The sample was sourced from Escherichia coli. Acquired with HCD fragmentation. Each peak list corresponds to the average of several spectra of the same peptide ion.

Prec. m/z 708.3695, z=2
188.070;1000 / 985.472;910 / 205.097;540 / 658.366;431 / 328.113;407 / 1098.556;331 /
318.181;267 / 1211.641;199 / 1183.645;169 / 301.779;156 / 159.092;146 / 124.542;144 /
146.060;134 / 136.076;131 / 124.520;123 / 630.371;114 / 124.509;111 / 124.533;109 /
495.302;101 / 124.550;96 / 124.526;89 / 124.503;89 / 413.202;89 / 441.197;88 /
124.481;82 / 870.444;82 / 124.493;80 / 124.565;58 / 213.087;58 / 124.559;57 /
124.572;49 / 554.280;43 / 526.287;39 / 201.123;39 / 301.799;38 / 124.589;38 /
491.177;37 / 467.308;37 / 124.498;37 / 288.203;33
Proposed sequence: GRAPLYPDDILW (confidence 0.99)
Modified residues: none | Chemical formula: C67H98N16O18 | Monoisotopic mass: 1414.7245 Da | Cleavages seen: 6 of 11 | Stretches of unproven order: G1-L5, P7-D8
Peaks accounted for:
* 136.08 = immonium Y
* 159.09 = immonium W
* 205.10 = y1
* 213.09 = int PD
* 318.18 = y2
* 328.11 = int PDD
* 441.20 = int PDDI
* 467.31 = a5
* 491.18 = int YPDD
* 495.30 = b5
* 554.28 = int PDDIL
* 630.37 = a6
* 658.37 = b6
* 870.44 = b8
* 985.47 = b9
* 1098.56 = b10
* 1183.65 = a11
* 1211.64 = b11